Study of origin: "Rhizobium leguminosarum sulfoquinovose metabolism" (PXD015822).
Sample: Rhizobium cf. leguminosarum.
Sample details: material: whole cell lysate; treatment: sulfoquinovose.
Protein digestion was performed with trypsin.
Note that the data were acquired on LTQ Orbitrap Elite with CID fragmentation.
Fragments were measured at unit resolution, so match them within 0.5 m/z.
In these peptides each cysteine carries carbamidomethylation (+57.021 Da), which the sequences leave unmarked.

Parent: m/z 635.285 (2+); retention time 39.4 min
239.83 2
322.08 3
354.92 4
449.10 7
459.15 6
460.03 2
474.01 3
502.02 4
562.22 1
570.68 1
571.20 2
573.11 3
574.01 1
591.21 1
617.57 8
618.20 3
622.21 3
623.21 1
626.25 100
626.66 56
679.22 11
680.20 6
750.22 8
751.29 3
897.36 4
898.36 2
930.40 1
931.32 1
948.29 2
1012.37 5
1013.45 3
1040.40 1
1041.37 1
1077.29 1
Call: EQDFAGYHFR
Assignment confidence: secure
Alternative assignments: none close
Mods: none | Chemical formula: C58H76N16O17 | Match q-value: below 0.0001
Assignments:
239.83 2 ?
322.08 3 y2
354.92 4 b3-H2O
449.10 7 y7++
459.15 6 y3
460.03 2 y3 isotope
474.01 3 ?
502.02 4 b4-H2O
562.22 1 ?
570.68 1 ?
571.20 2 ?
573.11 3 b5-H2O
574.01 1 b5-H2O isotope
591.21 1 ?
617.57 8 ?
618.20 3 ?
622.21 3 y4
623.21 1 y4 isotope
626.25 100 precursor-H2O++
626.66 56 ?
679.22 11 y5
680.20 6 y5 isotope
750.22 8 y6
751.29 3 y6 isotope
897.36 4 y7
898.36 2 y7 isotope
930.40 1 ?
931.32 1 ?
948.29 2 b8
1012.37 5 y8
1013.45 3 y8 isotope
1040.40 1 ?
1041.37 1 ?
1077.29 1 ?